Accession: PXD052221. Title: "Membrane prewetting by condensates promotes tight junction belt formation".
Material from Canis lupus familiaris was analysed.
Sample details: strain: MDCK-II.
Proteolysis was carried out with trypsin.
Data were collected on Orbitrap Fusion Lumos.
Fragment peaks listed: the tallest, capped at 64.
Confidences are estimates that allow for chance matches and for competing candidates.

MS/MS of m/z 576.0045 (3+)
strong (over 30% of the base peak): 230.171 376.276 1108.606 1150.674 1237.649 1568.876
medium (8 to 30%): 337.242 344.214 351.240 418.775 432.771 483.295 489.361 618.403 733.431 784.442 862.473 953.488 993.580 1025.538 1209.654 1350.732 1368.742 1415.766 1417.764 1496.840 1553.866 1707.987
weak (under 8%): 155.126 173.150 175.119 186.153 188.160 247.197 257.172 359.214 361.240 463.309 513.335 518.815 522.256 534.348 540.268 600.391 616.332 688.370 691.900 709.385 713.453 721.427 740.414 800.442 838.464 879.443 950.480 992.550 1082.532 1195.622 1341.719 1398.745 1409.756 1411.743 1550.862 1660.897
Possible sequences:
- (tmt)-NK(tmt)YEDEIK(tmt), 0.99
Modified residues: a TMT 6/10/11-plex tag on the N-terminus, a TMT 6/10/11-plex tag on K2 and a TMT 6/10/11-plex tag on K8
Calculated monoisotopic mass: 1724.9917 Da
Matched intensity: 43%
Bond coverage: 7 of 7
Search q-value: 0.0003
Residues the ladder does not order: none
Annotated peaks:
230.17  cleaved tag
344.21  b1
351.24  b2^2
376.28  y1
432.77  b3^2
489.36  y2
600.39  y3-H2O
618.40  y3
691.90  y7^2
733.43  y4
862.47  y5
993.58  b4
1025.54  y6
1108.61  b5
1209.65  a6
1237.65  b6
1350.73  b7